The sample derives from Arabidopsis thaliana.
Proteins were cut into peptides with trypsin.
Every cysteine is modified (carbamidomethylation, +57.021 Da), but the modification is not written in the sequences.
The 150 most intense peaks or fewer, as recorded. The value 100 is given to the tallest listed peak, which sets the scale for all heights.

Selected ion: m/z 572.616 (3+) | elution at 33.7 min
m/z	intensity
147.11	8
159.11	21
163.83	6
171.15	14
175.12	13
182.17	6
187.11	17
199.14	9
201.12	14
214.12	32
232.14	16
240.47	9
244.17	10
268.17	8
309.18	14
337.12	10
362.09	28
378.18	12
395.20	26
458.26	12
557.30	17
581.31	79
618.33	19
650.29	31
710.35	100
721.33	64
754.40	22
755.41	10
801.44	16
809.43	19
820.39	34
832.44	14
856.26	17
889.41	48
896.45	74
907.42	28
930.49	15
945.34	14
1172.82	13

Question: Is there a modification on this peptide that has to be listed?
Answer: The answer is no.

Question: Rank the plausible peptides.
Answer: YRNSEAVSVESVYGR (0.99)

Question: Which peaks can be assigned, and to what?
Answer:
mz,ion
159.11,internal VS-CO
175.12,y1
187.11,internal VS
232.14,y2
378.18,y3-NH3
395.20,y3
581.31,y5
650.29,b5
710.35,y6
721.33,b6
820.39,b7
889.41,b8-H2O
896.45,y8
907.42,b8

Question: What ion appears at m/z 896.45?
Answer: m/z 896.45 is y8: the last 8 residues (SVESVYGR), charge 1+.

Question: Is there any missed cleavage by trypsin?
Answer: Count: 1. Location: after R2.

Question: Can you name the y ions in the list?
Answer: y1, y2, y3, y5, y6 and y8.

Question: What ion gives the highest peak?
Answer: m/z 710.35 is due to y6, that is, the last 6 residues (ESVYGR), charge 1+.